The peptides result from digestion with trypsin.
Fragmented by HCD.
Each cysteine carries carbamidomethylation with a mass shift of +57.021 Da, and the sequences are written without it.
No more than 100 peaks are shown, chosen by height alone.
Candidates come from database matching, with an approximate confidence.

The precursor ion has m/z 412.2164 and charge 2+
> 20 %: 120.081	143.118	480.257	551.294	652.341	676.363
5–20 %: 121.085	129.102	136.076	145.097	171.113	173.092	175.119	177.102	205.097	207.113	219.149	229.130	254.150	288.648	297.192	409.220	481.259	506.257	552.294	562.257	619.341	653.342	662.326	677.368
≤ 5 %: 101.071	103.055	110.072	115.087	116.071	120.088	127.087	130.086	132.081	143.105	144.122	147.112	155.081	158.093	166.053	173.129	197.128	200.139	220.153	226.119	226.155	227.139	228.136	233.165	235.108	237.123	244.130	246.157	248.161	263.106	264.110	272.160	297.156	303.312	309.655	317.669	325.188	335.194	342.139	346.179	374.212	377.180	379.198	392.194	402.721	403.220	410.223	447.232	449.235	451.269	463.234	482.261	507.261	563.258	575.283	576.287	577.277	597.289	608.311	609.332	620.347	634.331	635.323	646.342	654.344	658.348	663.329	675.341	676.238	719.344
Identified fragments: 147.112 = y1 +K, 248.161 = y2 +T, 335.194 = y3 +S, 449.235 = y4 +N, 506.257 = y5 +G, 619.341 = y6 +L, 676.363 = y7 +G, 205.097 = b2 +FG, 129.102 = y1-H2O, 130.086 = y1-NH3, 658.348 = y7-H2O, 177.102 = a2, 228.136 = internal-GLG, 120.081 = F immonium, 121.085 = F immonium isotope, 507.261 = y5 isotope, 620.347 = y6 isotope, 677.368 = y7 isotope
Leading candidate: FGLGNSTK 90%
Mass error: -6.5 ppm